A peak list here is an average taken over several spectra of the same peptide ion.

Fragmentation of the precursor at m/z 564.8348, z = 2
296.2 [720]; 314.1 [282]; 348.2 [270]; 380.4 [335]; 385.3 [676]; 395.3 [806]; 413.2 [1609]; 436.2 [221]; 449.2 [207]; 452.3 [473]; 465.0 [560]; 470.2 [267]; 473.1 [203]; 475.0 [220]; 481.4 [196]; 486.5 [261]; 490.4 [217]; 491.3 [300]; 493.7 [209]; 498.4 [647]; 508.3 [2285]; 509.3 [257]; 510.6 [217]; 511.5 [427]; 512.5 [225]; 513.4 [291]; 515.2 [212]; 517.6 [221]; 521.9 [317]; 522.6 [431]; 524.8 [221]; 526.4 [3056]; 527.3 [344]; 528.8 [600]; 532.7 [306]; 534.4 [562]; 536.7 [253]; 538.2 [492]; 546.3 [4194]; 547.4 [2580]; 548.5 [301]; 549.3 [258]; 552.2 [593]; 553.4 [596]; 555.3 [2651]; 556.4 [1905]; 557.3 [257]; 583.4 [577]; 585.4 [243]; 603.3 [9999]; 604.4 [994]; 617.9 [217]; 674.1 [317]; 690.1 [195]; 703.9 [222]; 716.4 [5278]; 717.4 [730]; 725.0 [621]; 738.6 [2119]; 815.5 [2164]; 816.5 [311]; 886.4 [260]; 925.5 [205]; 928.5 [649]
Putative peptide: LSIVIGPTGSGK
Certainty: 99%
Lower-ranked matches: none close
Modified residues: none
Calculated monoisotopic mass: 1127.6550 Da
Matched intensity: 62%
Annotation:
* 348.2 = y4
* 449.2 = y5
* 546.3 = y6
* 603.3 = y7
* 716.4 = y8
* 815.5 = y9
* 928.5 = y10
* 413.2 = b4
* 526.4 = b5
* 583.4 = b6
* 925.5 = b10
* 585.4 = y7-H2O
* 296.2 = b3-H2O
* 395.3 = b4-H2O
* 385.3 = a4
* 498.4 = a5
* 508.3 = b5-H2O or y11++
* 527.3 = b5 13C
* 604.4 = y7 13C
* 717.4 = y8 13C
* 816.5 = y9 13C

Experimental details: Taxon: Schizosaccharomyces pombe. Precursor fragmentation: CID. Fragment m/z values are accurate only to about 0.5.